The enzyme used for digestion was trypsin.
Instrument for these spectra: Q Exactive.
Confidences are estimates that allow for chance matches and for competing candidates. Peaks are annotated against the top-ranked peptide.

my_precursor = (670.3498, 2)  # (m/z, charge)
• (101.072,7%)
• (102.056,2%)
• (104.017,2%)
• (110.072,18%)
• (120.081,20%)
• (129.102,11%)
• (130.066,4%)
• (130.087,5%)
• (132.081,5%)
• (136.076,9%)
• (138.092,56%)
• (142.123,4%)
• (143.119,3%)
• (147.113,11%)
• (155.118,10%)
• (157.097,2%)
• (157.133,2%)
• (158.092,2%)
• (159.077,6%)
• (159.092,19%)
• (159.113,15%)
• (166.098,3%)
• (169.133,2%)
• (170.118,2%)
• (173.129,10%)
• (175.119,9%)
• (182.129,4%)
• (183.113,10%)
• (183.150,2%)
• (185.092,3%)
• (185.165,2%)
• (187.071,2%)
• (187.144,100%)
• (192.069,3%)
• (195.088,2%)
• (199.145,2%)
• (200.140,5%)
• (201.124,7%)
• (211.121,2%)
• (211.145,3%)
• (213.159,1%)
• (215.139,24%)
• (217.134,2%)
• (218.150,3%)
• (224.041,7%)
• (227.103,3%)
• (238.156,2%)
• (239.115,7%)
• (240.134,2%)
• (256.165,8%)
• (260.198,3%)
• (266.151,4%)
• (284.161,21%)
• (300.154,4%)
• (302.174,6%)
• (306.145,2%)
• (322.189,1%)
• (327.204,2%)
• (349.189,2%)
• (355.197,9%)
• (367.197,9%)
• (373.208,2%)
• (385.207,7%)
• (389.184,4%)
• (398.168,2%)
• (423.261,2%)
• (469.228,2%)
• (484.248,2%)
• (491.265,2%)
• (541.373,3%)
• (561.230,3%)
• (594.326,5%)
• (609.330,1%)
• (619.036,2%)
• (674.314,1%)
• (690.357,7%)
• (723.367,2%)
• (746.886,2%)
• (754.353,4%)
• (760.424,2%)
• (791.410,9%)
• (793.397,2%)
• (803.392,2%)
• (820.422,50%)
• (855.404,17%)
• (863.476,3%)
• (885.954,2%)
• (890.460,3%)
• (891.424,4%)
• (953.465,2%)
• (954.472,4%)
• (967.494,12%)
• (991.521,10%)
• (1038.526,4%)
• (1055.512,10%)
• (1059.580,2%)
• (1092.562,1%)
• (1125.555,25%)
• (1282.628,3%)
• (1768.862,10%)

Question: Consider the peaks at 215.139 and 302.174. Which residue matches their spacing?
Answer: They sit 87.035 apart, and that matches serine (S) (residue mass 87.032).

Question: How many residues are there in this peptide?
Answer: 12 residues long.

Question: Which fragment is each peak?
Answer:
mz,ion
147.11,y1 +K
260.20,y2 +L
423.26,y3 +Y
594.33,y5 +GN
723.37,y6 +E
820.42,y7 +P
967.49,y8 +F
484.25,y8++
1038.53,y9 +A
1125.56,y10 +S
215.14,b2 +TI
302.17,b3 +S
373.21,b4 +A
803.39,b8
129.10,y1-H2O
130.09,y1-NH3
284.16,b3-H2O
355.20,b4-H2O
187.14,a2
159.08,int. SA
173.13,int. IS-CO
183.11,int. IS-H2O
187.07,int. EG
201.12,int. IS
227.10,int. PE
306.15,int. SAF
398.17,int. PEGN
561.23,int. PEGNY
674.31,int. PEGNYL
102.06,Imm-E
120.08,Imm-F
136.08,Imm-Y

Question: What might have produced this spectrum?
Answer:
  TISAFPEGNYLK | near certain

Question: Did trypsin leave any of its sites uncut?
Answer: Missed sites: 0.